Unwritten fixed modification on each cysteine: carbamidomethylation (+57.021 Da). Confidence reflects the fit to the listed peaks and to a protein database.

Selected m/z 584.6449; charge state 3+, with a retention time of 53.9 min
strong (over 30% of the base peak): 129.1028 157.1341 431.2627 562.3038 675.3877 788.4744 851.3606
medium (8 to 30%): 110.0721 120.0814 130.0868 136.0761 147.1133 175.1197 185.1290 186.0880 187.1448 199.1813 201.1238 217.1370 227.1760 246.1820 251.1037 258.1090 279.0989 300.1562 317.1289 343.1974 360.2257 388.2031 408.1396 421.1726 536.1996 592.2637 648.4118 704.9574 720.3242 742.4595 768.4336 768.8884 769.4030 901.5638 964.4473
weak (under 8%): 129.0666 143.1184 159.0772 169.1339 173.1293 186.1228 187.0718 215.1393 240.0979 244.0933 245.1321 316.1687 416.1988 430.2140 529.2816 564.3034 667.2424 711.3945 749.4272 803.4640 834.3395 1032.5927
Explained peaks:
  147.1133 y1
  246.1820 y2
  360.2257 y3
  431.2627 y4
  562.3038 y5
  675.3877 y6
  788.4744 y7
  901.5638 y8
  1032.5927 y9
  185.1290 b2
  300.1562 b3
  592.2637 b5
  720.3242 b6
  851.3606 b7
  964.4473 b8
  129.1028 y1-18
  130.0868 y1-17
  343.1974 y3-17
  834.3395 b7-17
  157.1341 a2
  186.0880 internal AN
  199.1813 internal LL-28
  217.1370 internal ML-28
  227.1760 internal LL
  240.0979 internal EQ-18
  245.1321 internal ML
  251.1037 internal DY-28
  258.1090 internal EQ
  279.0989 internal DY
  316.1687 internal LMA
  317.1289 internal MAN
  408.1396 internal DYE
  416.1988 internal MANV
  421.1726 internal YEQ
  430.2140 internal LMAN
  536.1996 internal DYEQ
  136.0761 immonium Y
Proposed sequence: ALDYEQMLLLMANVK, near certain, 99%
Modified residues: none
Molecular formula: C78H130N18O23S2
Calculated mass: 1750.8998 Da
Error: +7.5 ppm
Source protein: Syndetin (VPS50, Q96JG6)
Residues: 788-802
Measured neutral mass: 1750.913 Da

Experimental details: This sample is of Homo sapiens origin. The sample was digested using trypsin. The fragmentation method was HCD.